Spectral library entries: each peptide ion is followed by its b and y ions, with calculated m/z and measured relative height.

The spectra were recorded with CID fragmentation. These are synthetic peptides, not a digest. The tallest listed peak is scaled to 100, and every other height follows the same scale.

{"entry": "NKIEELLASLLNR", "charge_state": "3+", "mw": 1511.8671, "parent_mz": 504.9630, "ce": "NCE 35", "mzs": [145.085, 175.119, 243.140, 243.145, 258.169, 289.162, 301.685, 307.661, 337.203, 356.229, 364.203, 393.745, 402.246, 420.745, 450.287, 456.263, 485.272, 499.779, 515.330, 556.322, 579.330, 602.362, 612.864, 614.314, 635.872, 669.885, 673.399, 699.919, 727.398, 786.483, 840.483, 911.520, 998.552, 1111.636], "intensities": [1, 1, 3, 3, 2, 25, 5, 1, 10, 2, 6, 5, 100, 35, 1, 46, 6, 1, 16, 43, 1, 34, 40, 9, 1, 7, 23, 1, 19, 2, 13, 3, 4, 2], "ion": ["y2++", "y1", "b4++", "b2", "y4++", "y2", "y5++", "b5++", "y6++", "b3", "b6++", "y7++", "y3", "b7++", "y8++", "b8++", "b4", "b9++", "y4", "b10++", "y10++", "y5", "b11++", "b5", "y11++", "b12++", "y6", "y12++", "b6", "y7", "b7", "b8", "b9", "b10"]}

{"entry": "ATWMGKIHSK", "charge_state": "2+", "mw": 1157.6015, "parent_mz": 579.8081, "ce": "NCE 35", "mzs": [173.092, 234.145, 335.206, 338.168, 359.171, 371.204, 394.710, 400.726, 463.239, 484.288, 490.212, 493.766, 506.755, 544.289, 547.233, 612.383, 669.404, 675.328, 788.412, 800.445, 925.471, 986.524, 1012.503, 1087.572], "intensities": [1, 14, 2, 1, 15, 11, 1, 3, 5, 36, 3, 100, 15, 26, 4, 6, 71, 4, 14, 39, 23, 14, 9, 1], "ion": ["b2", "y2", "y6++", "b6++", "b3", "y3", "b7++", "y7++", "b8++", "y4", "b4", "y8++", "b9++", "y9++", "b5", "y5", "y6", "b6", "b7", "y7", "b8", "y8", "b9", "y9"]}

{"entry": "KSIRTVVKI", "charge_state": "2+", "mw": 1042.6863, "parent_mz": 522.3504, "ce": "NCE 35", "mzs": [216.134, 243.163, 260.197, 280.194, 293.687, 329.218, 343.221, 358.245, 359.265, 392.756, 414.787, 456.803, 458.303, 458.334, 485.319, 559.381, 586.367, 685.436, 715.482, 784.504, 828.567, 912.599, 915.599], "intensities": [1, 3, 12, 1, 1, 1, 1, 1, 3, 11, 3, 100, 14, 14, 18, 2, 2, 16, 2, 81, 4, 3, 12], "ion": ["b2", "b4++", "y2", "y5++", "b5++", "b3", "b6++", "y6++", "y3", "b7++", "y7++", "b8++", "y8++", "y4", "b4", "y5", "b5", "b6", "y6", "b7", "y7", "b8", "y8"]}